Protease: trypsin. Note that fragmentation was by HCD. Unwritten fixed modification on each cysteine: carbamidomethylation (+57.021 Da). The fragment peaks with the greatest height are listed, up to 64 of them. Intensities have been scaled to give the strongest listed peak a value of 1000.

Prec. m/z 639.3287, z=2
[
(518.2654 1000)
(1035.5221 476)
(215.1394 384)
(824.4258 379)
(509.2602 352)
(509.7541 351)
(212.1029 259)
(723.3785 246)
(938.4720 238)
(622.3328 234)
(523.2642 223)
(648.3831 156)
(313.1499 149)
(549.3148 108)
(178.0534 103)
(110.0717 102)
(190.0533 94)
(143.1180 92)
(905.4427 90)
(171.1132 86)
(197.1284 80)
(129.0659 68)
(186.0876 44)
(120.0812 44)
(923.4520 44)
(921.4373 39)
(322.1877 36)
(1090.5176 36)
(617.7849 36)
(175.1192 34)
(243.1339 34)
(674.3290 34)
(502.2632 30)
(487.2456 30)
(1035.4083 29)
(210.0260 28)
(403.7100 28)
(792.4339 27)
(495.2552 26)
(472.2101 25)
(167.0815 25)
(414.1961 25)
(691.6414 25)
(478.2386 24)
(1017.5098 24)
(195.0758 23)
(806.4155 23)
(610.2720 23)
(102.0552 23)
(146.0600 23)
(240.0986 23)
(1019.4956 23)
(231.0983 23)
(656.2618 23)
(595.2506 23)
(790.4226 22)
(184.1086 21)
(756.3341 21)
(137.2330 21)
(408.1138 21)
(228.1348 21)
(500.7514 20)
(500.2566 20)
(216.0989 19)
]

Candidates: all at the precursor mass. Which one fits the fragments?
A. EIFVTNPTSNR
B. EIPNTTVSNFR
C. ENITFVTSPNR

Choice B (EIPNTTVSNFR).

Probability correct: 99%
Explained peaks: 518.2654 [y9^2+], 1035.5221 [y9], 215.1394 [a2], 824.4258 [y7], 509.2602 [y9-H2O^2+], 509.7541 [y9-NH3^2+], 212.1029 [PN internal], 723.3785 [y6], 938.4720 [y8], 622.3328 [y5], 523.2642 [y4], 313.1499 [PNT internal], 120.0812 [imm. F], 921.4373 [y8-NH3], 322.1877 [y2], 175.1192 [y1], 243.1339 [b2], 403.7100 [y7-H2O^2+], 414.1961 [PNTT internal], 1017.5098 [y9-H2O], 806.4155 [y7-H2O], 102.0552 [a1], 184.1086 [PN-CO internal], 216.0989 [NT internal]